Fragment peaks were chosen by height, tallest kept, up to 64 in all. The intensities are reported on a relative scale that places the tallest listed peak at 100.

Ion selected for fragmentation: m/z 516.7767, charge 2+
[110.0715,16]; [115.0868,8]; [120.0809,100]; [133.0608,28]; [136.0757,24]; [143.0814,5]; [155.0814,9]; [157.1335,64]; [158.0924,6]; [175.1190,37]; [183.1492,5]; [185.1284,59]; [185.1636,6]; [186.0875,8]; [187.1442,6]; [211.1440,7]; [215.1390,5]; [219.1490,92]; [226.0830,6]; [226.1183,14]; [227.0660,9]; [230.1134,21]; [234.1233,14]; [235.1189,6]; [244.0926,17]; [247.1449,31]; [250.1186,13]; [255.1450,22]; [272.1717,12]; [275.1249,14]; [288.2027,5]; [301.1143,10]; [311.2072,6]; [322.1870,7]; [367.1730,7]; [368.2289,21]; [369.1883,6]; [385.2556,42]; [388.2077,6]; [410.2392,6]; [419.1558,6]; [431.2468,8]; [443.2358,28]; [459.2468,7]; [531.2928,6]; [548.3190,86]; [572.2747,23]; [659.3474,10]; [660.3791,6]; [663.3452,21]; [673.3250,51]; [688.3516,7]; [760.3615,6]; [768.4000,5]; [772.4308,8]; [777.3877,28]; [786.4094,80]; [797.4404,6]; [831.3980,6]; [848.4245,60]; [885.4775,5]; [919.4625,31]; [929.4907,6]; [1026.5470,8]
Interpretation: LAANDYPLR [0.99]
Modifications: none | Chemical formula: C46H73N13O14 | Precursor mass error: -1.1 ppm | Intensity explained: 40% | Bonds covered: 8 of 8 | Neutral mass: 1031.539 Da
Peaks accounted for: 175.1190 (y1); 288.2027 (y2); 385.2556 (y3); 548.3190 (y4); 663.3452 (y5); 777.3877 (y6); 848.4245 (y7); 919.4625 (y8); 185.1284 (b2); 158.0924 (y1-NH3); 368.2289 (y3-NH3); 531.2928 (y4-NH3); 760.3615 (y6-NH3); 831.3980 (y7-NH3); 157.1335 (a2); 301.1143 (int AND); 136.0757 (Y immonium)

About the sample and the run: Organisms in this study: Spodoptera frugiperda and Trichoplusia ni. Sample conditions: strain: Sf21; material: cells; extract: tryptic peptides, high pH reversed-phase prefractionated; method: MaxQuant Andromeda peak list, HCD FTMS. The protease here was trypsin. The peak lists were processed by MaxQuant, which moves fragments of known charge to their 1+ m/z.